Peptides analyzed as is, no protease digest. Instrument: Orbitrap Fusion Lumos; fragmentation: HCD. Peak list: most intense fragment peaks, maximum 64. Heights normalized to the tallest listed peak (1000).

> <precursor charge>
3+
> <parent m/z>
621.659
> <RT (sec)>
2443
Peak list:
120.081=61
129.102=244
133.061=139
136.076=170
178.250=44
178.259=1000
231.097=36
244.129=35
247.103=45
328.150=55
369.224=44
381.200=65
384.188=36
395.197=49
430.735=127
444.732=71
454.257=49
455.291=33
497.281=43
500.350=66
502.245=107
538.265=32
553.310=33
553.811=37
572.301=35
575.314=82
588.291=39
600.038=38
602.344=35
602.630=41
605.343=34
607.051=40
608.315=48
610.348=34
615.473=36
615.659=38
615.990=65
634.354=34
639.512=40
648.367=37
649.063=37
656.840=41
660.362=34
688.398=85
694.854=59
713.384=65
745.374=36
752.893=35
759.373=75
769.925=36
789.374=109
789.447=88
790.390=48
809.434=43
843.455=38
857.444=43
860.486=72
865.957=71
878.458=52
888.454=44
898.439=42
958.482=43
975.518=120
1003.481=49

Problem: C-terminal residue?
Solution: Asparagine (N)

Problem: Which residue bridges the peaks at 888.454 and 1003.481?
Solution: The step is 115.027; aspartate (D) has residue mass 115.027 and matches it.

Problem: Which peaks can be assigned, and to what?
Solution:
133.06,y1
136.08,immonium Y
247.10,y2
395.20,b6^2
444.73,b7^2
497.28,b4
502.25,b8^2
575.31,y5
588.29,b10^2
615.66,p-H2O^3
615.99,p-H2O^3 13C
688.40,y6
789.45,y7
843.46,y8-NH3
857.44,b15-NH3^2
860.49,y8
865.96,b15^2
888.45,b7
958.48,y9-NH3
975.52,y9
1003.48,b8

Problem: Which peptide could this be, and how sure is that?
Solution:
  RPKDYEVDATLKSLNN: high, 99%

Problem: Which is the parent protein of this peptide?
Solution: Collagen alpha-2(I) chain (COL1A2, P08123), residues 1129 to 1144.

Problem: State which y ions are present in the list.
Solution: y1, y2, y5, y6, y7, y8 and y9.